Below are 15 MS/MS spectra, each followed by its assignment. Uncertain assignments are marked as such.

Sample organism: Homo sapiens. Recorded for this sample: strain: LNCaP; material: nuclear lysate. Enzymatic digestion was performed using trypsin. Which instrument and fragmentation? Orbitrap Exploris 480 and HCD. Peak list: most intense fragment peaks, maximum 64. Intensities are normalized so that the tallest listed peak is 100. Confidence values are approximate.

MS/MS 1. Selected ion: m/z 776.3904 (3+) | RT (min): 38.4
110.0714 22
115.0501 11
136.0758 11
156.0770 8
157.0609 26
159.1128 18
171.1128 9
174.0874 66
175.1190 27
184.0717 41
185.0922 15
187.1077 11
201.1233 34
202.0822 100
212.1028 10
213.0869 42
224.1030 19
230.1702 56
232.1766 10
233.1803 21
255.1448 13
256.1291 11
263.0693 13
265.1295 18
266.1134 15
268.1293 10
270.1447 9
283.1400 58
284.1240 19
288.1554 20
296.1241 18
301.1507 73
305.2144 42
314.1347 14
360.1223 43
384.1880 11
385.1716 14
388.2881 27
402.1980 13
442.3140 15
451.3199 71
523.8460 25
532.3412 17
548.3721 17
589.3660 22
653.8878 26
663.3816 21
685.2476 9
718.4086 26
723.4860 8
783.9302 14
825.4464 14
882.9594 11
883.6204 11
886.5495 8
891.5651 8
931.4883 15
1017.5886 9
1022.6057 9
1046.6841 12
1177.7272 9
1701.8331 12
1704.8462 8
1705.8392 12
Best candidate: NSVTPDM(ox)MEEMYK(tmtpro)K(tmtpro)
ID confidence: very likely
Molecular formula: C87[13C]14H165N19[15N]4O32S3
Error: -0.5 ppm
Source protein: Large ribosomal subunit protein uL18 (RPL5, P46777)
Fragment ions: 136.08 is immonium Y, 159.11 is int(SV-CO), 174.09 is a2, 184.07 is b2-H2O, 185.09 is int(PD-CO), 187.11 is int(SV), 201.12 is int(VT), 202.08 is b2, 213.09 is int(PD), 263.07 is int(DM(ox)), 270.14 is int(SVT-H2O), 283.14 is b3-H2O, 284.12 is b3-NH3, 288.16 is int(SVT), 296.12 is int(TPD-H2O), 301.15 is b3, 305.21 is tag ion, 314.13 is int(TPD), 360.12 is int(PDM(ox)), 384.19 is b4-H2O, 385.17 is b4-NH3, 402.20 is b4, 442.31 is y2++, 451.32 is y1, 523.85 is y3++, 589.37 is y4++, 653.89 is y5++, 718.41 is y6++, 783.93 is y7++, 883.62 is y2, 1046.68 is y3, 1177.73 is y4

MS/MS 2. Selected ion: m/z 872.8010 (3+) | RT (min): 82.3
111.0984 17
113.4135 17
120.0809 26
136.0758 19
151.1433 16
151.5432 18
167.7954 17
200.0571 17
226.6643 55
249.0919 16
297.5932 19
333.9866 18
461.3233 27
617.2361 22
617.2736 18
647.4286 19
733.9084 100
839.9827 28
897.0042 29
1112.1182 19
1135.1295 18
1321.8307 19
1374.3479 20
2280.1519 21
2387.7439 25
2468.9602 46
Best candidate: (tmtpro)-ALK(tmtpro)N(deam)NSNDIVNAIMELTM(ox)
ID confidence: long shot
Alternatives: (tmtpro)-ALK(tmtpro)N(deam)NSNDIVNAIM(ox)ELTM [long shot]; (tmtpro)-ALK(tmtpro)NN(deam)SNDIVNAIM(ox)ELTM [long shot]; (tmtpro)-ALK(tmtpro)NNSN(deam)DIVNAIM(ox)ELTM [long shot]
These differ only in where the modification sits.
Fragment ions for the first candidate: 249.09 is y2-H2O, 461.32 is b3++, 733.91 is b8++, 839.98 is b10++, 897.00 is b11++

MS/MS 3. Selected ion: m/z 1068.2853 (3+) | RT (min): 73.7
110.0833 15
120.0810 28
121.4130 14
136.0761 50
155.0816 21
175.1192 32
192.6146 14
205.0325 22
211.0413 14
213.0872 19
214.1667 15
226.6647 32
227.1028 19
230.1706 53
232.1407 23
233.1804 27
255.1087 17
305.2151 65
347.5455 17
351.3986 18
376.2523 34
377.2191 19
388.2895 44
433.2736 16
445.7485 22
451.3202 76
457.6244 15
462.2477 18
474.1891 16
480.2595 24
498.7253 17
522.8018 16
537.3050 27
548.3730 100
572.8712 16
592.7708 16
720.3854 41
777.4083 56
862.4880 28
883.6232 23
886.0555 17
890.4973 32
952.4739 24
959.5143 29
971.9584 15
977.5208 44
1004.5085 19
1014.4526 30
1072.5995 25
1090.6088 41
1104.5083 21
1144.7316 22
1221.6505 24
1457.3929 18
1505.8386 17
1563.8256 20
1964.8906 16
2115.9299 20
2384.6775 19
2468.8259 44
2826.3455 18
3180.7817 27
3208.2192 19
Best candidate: (tmtpro)-ATNEGLSLMLIGPEDVINFK(tmtpro)K(tmtpro) at M+1
ID confidence: near certain
Molecular formula: C126[13C]21H244N28[15N]6O41S
Source protein: ATP-dependent RNA helicase DDX24 (DDX24, Q9GZR7)
Fragment ions: 120.08 is immonium F, 305.22 is tag ion, 376.25 is b1, 451.32 is y1, 572.87 is y4++, 720.39 is b4, 777.41 is b5, 883.62 is y2, 890.50 is b6, 959.51 is b7-H2O, 977.52 is b7, 1072.60 is b8-H2O, 1090.61 is b8, 1144.73 is y4, 1221.65 is b9

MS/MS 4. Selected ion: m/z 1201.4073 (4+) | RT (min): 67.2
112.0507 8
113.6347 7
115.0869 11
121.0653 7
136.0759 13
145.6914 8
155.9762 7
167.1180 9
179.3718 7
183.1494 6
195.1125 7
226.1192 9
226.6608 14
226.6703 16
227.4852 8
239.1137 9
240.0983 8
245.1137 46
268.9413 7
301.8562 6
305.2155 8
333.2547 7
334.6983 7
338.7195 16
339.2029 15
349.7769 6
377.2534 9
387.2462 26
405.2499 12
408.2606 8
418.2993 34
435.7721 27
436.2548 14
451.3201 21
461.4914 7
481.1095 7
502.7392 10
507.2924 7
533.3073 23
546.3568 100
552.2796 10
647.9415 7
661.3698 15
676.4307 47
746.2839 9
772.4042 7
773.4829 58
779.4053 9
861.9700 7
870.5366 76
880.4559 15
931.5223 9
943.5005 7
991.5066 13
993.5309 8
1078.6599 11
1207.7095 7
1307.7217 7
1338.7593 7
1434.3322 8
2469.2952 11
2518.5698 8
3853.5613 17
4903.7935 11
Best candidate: (tmtpro)-LQPPPLQQ(deam)MPQPPTQQQVTILQQPPPLQAM(ox)QQPPPQK(tmtpro) at M+1
ID confidence: toss-up
Alternatives: (tmtpro)-LQPPPLQQMPQPPTQQQVTILQQPPPLQAM(ox)QQPPPQK(tmtpro) at M+2 [long shot]
Either deamidation, or the instrument picked a heavier isotope.
Fragment ions for the first candidate: 167.12 is int(PP-CO), 195.11 is int(PP), 226.12 is int(QP), 305.22 is tag ion, 338.72 is y3++, 339.20 is int(PLQ), 387.25 is y4++, 405.25 is int(PPPL), 418.30 is b1, 435.77 is y5++, 436.25 is int(PPLQ), 451.32 is y1, 507.29 is int(PPLQA), 533.31 is int(PPPLQ), 546.36 is b2, 552.28 is int(PPTQQ), 676.43 is y3, 773.48 is y4, 870.54 is y5, 1078.66 is b7, 1207.71 is b8

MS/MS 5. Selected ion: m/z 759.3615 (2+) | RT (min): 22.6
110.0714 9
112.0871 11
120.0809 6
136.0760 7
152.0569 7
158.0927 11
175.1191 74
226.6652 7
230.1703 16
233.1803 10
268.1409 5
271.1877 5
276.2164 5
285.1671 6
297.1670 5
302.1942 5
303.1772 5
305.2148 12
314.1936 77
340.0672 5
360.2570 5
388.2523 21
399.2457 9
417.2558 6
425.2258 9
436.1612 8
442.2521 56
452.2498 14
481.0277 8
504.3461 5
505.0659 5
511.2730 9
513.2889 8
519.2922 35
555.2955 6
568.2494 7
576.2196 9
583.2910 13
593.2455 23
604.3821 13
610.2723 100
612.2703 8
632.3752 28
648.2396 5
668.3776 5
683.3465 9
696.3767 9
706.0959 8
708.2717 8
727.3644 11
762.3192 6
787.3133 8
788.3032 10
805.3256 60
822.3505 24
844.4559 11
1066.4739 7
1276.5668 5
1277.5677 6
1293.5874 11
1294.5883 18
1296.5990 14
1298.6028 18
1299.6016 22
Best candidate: (tmtpro)-M(ox)MIPDC(triox)QRR
ID confidence: very likely
Molecular formula: C53[13C]7H105N17[15N]2O20S3
Error: -2.4 ppm
Source protein: Tubulin-specific chaperone A (TBCA, O75347)
Fragment ions: 112.09 is immonium R-NH3, 158.09 is y1-NH3, 175.12 is y1, 285.17 is int(QR), 305.21 is tag ion, 314.19 is y2-NH3, 436.16 is int(C(triox)QR), 442.25 is y3-NH3, 452.25 is b1, 519.29 is b2-CH4SO, 555.30 is a2, 583.29 is b2, 593.25 is y4-NH3, 610.27 is y4, 632.38 is b3-CH4SO, 648.24 is int(PDC(triox)QR), 668.38 is a3, 696.38 is b3, 708.27 is y5-NH3, 727.36 is precursor-CH4SO++, 805.33 is y6-NH3, 822.35 is y6, 844.46 is b5-CH4SO, 1066.47 is y8

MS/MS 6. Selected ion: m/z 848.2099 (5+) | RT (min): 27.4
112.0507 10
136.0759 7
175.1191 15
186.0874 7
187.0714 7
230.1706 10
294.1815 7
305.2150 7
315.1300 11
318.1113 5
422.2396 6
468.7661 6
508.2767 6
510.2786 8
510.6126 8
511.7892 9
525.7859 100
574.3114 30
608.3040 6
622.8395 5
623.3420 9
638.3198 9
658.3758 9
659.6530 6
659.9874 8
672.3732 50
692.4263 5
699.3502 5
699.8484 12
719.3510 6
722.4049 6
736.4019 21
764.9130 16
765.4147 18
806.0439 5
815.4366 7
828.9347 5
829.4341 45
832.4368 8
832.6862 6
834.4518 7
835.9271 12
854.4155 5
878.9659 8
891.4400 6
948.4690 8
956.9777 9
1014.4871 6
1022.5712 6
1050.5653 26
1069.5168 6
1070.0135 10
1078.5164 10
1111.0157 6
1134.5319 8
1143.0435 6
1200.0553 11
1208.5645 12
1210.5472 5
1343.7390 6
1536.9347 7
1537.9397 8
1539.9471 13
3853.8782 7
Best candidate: (tmtpro)-RPQYSNPPVQGEVMEGADN(deam)QGAGEQGRPVRQNM(ox)YR
ID confidence: long shot
Alternatives: (tmtpro)-RPQYSNPPVQGEVMEGADNQGAGEQGRPVRQN(deam)M(ox)YR [long shot]; (tmtpro)-RPQYSNPPVQGEVMEGADNQGAGEQGRPVRQNM(ox)YR at M+1 [long shot]; (tmtpro)-RPQYSNPPVQGEVMEGADNQGAGEQ(deam)GRPVRQNM(ox)YR [long shot]
Fragment ions for the first candidate: 136.08 is immonium Y, 175.12 is y1, 186.09 is int(QG), 187.07 is int(GE), 294.18 is int(PPV), 305.22 is tag ion, 315.13 is int(QGE), 318.11 is int(MEG), 422.24 is int(PPVQ), 468.77 is b5++, 525.79 is b6++, 574.31 is b7++, 608.30 is int(PPVQGE), 622.84 is b8++, 638.32 is y10-NH3++, 659.99 is y17+++, 672.37 is b9++, 736.40 is b10++, 764.91 is b11++, 765.41 is b11++ isotope, 829.43 is b12++, 878.97 is b13++, 1022.57 is a6, 1050.57 is b6, 1111.02 is y20++, 1343.74 is b9

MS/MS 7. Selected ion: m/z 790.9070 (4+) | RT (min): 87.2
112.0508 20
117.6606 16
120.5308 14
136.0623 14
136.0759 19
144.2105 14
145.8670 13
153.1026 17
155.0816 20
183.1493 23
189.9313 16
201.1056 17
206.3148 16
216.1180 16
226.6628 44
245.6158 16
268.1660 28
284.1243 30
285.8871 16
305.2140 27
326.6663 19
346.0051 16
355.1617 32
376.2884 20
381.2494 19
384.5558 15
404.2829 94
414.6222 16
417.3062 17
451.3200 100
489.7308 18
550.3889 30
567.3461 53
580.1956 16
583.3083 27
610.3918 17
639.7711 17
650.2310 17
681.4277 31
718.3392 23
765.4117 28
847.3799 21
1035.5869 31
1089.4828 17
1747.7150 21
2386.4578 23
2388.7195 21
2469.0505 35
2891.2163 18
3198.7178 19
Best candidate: (tmtpro)-VYC(triox)ENQPMLPIGLSDIPGEAMVK(tmtpro)
ID confidence: toss-up
Fragment ions: 136.08 is immonium Y, 268.17 is int(PIG), 284.12 is int(PGE), 305.21 is tag ion, 355.16 is int(PGEA), 376.29 is a1, 381.25 is int(LPIG), 404.28 is b1, 451.32 is y1, 550.39 is y2, 567.35 is b2, 583.31 is int(PIGLSD), 681.43 is y3, 718.34 is b3, 847.38 is b4, 1035.59 is y7, 1089.48 is b6

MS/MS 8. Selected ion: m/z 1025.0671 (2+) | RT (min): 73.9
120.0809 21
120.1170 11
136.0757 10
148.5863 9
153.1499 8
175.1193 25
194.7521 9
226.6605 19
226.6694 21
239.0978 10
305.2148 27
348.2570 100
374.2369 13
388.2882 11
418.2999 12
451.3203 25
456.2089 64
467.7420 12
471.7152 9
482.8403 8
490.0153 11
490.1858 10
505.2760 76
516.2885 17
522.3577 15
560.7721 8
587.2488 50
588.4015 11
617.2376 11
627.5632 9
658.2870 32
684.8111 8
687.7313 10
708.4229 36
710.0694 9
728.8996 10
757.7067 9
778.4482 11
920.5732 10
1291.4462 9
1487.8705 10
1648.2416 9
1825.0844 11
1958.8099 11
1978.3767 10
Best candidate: (tmtpro)-C(triox)MALSTAVLVGEAK(tmtpro)
ID confidence: very likely
Molecular formula: C75[13C]14H155N17[15N]4O28S2
Error: +2.6 ppm
Source protein: Methylmalonate-semialdehyde/malonate-semialdehyde dehydrogenase [acylating], mitochondrial (ALDH6A1, Q02252)
Fragment ions: 305.21 is tag ion, 451.32 is y1, 456.21 is b1, 522.36 is y2, 587.25 is b2, 658.29 is b3, 708.42 is y4, 920.57 is y6

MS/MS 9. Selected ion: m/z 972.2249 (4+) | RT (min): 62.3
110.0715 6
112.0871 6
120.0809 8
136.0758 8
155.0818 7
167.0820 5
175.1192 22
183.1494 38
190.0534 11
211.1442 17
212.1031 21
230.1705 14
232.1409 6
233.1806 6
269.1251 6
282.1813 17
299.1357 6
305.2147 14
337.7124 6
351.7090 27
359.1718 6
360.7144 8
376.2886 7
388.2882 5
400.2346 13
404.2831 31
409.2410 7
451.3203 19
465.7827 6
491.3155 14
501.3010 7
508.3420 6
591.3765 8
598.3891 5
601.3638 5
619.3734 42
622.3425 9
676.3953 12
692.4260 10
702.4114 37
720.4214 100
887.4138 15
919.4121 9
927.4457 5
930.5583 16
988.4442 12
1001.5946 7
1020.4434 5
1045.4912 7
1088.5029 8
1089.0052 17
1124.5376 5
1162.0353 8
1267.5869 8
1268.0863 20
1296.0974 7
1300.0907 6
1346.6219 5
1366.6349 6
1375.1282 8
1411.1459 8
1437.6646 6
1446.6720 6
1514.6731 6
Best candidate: (tmtpro)-VSQTPIAAGTGPNFSLSDLESSSYYSM(ox)SPGAMRR at M+1
ID confidence: likely
Alternatives: (tmtpro)-VSQTPIAAGTGPN(deam)FSLSDLESSSYYSM(ox)SPGAMRR [long shot]; (tmtpro)-VSQTPIAAGTGPN(deam)FSLSDLESSSYYSMSPGAM(ox)RR [long shot]
Source protein: Nuclear factor 1 A-type (NFIA, Q12857)
Fragment ions for the first candidate: 112.09 is immonium R-NH3, 120.08 is immonium F, 136.08 is immonium Y, 175.12 is y1, 269.13 is int(GPN), 282.18 is int(PIA), 305.21 is tag ion, 359.17 is int(PNF), 376.29 is a1, 404.28 is b1, 491.32 is b2, 591.38 is a3, 601.36 is b3-H2O, 619.37 is b3, 692.43 is a4, 702.41 is b4-H2O, 720.42 is b4, 887.41 is y16-CH4SO++, 919.41 is y16++, 930.56 is b6, 988.44 is y18-CH4SO++, 1001.59 is b7, 1020.44 is y18++

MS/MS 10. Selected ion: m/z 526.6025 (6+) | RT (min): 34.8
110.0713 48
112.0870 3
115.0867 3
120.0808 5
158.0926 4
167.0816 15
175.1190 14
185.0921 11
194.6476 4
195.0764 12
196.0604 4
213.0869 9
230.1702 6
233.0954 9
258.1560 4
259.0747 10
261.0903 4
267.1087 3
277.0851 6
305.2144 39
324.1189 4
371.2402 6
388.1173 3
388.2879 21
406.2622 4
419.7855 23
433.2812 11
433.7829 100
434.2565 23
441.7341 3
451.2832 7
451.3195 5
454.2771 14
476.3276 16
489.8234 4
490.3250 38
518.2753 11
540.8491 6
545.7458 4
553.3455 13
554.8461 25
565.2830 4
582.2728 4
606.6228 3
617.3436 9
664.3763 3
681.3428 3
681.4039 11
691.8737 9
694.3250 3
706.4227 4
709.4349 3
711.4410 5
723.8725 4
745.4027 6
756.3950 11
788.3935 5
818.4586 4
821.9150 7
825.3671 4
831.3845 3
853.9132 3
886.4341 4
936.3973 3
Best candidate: (tmtpro)-EK(tmtpro)LEMEM(ox)EAARHEHQVM(diox)LMR
ID confidence: long shot
Alternatives: (tmtpro)-EK(tmtpro)LEM(ox)EMEAARHEHQVM(diox)LMR [long shot]; (tmtpro)-EK(tmtpro)LEM(ox)EMEAARHEHQVMLM(diox)R [long shot]
These differ only in where the modification sits.
Fragment ions for the first candidate: 110.07 is immonium H, 112.09 is immonium R-NH3, 158.09 is y1-NH3, 175.12 is y1, 305.21 is tag ion, 406.26 is a1, 433.78 is b2++, 434.26 is b1, 490.33 is b3++, 554.85 is b4++, 582.27 is y4, 681.34 is y5

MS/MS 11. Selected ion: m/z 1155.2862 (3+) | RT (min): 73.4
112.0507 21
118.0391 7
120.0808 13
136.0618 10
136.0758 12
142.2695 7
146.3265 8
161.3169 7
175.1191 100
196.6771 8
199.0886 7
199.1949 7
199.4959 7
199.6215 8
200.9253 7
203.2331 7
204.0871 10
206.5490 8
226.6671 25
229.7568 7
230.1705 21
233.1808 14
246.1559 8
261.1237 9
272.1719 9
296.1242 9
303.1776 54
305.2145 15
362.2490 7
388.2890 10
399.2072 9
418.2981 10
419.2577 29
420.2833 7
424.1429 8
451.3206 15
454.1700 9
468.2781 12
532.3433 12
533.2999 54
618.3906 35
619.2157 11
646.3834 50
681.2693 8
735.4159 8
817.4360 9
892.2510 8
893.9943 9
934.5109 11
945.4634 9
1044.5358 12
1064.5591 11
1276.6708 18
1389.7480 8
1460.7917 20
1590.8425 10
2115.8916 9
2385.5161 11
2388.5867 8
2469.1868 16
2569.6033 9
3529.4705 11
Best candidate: (tmtpro)-NNIPYFETSAK(tmtpro)EAINVEQAFQTIAR at M+1
ID confidence: very likely
Molecular formula: C143[13C]14H246N36[15N]4O47
Source protein: Ras-related protein Rab-7a (RAB7A, P51149)
Fragment ions: 120.08 is immonium F, 136.08 is immonium Y, 175.12 is y1, 246.16 is y2, 261.12 is int(PY), 305.21 is tag ion, 419.26 is b1, 533.30 is b2, 618.39 is a3, 646.38 is b3, 735.42 is y6, 934.51 is y8, 1276.67 is y11, 1389.75 is y12, 1460.79 is y13

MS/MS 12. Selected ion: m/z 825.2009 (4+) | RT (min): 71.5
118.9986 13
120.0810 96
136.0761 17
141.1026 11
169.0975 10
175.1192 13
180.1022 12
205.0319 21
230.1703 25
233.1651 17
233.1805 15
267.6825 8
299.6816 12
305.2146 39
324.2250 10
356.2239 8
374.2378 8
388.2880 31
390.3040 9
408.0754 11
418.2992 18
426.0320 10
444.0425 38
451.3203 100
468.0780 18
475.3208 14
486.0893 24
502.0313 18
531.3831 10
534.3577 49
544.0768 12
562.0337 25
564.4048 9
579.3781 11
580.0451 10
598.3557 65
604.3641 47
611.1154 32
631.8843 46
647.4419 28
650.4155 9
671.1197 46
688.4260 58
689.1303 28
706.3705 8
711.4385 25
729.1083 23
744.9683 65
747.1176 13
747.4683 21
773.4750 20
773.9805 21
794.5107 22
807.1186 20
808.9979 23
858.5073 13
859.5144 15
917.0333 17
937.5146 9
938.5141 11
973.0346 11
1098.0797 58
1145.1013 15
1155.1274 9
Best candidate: (tmtpro)-GLEPEK(tmtpro)IIGATDSCGDLMFLM(ox)K(tmtpro) at M+1
ID confidence: near certain
Molecular formula: C127[13C]21H245N27[15N]6O43S3
Source protein: Chromobox protein homolog 5 (CBX5, P45973)
Fragment ions: 120.08 is immonium F, 267.68 is y2-CH4SO++, 299.68 is y2++, 305.21 is tag ion, 324.23 is y3-CH4SO++, 356.22 is y3++, 451.32 is y1, 475.32 is b2, 534.36 is y2-CH4SO, 598.36 is y2, 604.36 is b3, 631.88 is b6++, 647.44 is y3-CH4SO, 688.43 is b7++, 706.37 is y20++++, 711.44 is y3, 744.97 is b8++, 773.48 is b9++, 773.98 is b9++ isotope, 794.51 is y4-CH4SO, 809.00 is b10++, 858.51 is y4, 859.51 is b11++, 917.03 is b12++, 1098.08 is b16++

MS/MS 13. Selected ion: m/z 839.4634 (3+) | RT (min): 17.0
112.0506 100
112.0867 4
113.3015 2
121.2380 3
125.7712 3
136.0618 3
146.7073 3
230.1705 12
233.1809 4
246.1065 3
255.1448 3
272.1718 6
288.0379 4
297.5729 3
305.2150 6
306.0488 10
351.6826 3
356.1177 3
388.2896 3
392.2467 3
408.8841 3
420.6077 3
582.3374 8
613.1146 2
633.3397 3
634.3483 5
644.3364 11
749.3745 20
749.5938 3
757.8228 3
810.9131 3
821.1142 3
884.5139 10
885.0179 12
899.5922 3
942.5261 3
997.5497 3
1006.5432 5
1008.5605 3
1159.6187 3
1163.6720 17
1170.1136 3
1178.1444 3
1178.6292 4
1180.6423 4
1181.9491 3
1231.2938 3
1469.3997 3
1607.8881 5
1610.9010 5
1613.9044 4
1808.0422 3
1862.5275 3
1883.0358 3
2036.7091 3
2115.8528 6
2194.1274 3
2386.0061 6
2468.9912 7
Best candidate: (tmtpro)-SNQN(deam)GK(tmtpro)DSK(tmtpro)PSSTPR
ID confidence: likely
Fragment ions: 112.09 is immonium R-NH3, 255.14 is y2-NH3, 272.17 is y2, 305.22 is tag ion, 392.25 is b1, 582.34 is y8++, 634.35 is b3, 644.34 is y6, 749.37 is b4, 884.51 is y11++, 885.02 is y11++ isotope, 997.55 is y13-NH3++, 1163.67 is y8, 1883.04 is y12

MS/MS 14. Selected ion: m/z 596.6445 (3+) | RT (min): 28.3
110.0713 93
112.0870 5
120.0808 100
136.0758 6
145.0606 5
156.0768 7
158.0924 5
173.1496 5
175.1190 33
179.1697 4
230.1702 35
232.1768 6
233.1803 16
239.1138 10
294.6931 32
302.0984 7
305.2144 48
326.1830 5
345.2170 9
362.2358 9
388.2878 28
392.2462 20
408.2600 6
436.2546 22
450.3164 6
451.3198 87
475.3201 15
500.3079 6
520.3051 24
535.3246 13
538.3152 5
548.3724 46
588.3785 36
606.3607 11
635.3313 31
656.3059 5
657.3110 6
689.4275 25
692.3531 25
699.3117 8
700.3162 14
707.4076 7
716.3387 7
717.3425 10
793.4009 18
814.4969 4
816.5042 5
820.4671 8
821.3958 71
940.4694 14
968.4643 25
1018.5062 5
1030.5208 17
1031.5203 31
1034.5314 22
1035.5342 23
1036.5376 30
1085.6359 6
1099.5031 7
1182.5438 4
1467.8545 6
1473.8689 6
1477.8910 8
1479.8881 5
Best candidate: (tmtpro)-SQN(deam)GEFMTHK(tmtpro)
ID confidence: near certain
Molecular formula: C65[13C]14H124N16[15N]4O24S
Error: -2.9 ppm
Source protein: Caldesmon (CALD1, Q05682)
Fragment ions: 110.07 is immonium H, 120.08 is immonium F, 239.11 is int(TH), 294.69 is y2++, 302.10 is int(N(deam)GE), 305.21 is tag ion, 345.22 is y3++, 392.25 is b1, 451.32 is y1, 520.31 is b2, 588.38 is y2, 635.33 is b3, 689.43 is y3, 692.35 is b4, 793.40 is a5, 820.47 is y4, 821.40 is b5, 940.47 is a6, 968.46 is b6, 1099.50 is b7, 1182.54 is b8-H2O

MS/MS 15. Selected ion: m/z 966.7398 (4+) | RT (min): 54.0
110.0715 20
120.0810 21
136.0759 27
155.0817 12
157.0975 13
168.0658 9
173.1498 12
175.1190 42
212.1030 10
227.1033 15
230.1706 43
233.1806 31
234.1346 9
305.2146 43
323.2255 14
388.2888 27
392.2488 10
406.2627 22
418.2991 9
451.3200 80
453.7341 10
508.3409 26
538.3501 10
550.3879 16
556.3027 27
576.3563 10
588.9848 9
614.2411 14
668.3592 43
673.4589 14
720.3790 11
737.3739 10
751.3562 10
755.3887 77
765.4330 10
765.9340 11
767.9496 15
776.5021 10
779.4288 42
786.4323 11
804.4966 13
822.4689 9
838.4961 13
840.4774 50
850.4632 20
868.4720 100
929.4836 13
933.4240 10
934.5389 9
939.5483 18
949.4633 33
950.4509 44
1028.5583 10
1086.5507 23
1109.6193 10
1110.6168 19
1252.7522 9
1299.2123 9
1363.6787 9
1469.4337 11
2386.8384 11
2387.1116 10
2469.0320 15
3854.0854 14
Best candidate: (tmtpro)-SK(tmtpro)GGNVGYGEPSDQADVVMSM(ox)TTDDFVK(tmtpro) at M+1
ID confidence: likely
Alternatives: (tmtpro)-SK(tmtpro)GGNVGYGEPSDQ(deam)ADVVMSM(ox)TTDDFVK(tmtpro) [long shot]; (tmtpro)-SK(tmtpro)GGNVGYGEPSDQADVVM(ox)SMTTDDFVK(tmtpro) at M+1 [long shot]
Source protein: Hydroxysteroid dehydrogenase-like protein 2 (HSDL2, Q6YN16)
Fragment ions for the first candidate: 120.08 is immonium F, 136.08 is immonium Y, 305.21 is tag ion, 392.25 is b1, 451.32 is y1, 550.39 is y2, 556.30 is y7-H2O++, 576.36 is b6++, 779.43 is b10++, 1028.56 is y6, 1363.68 is y9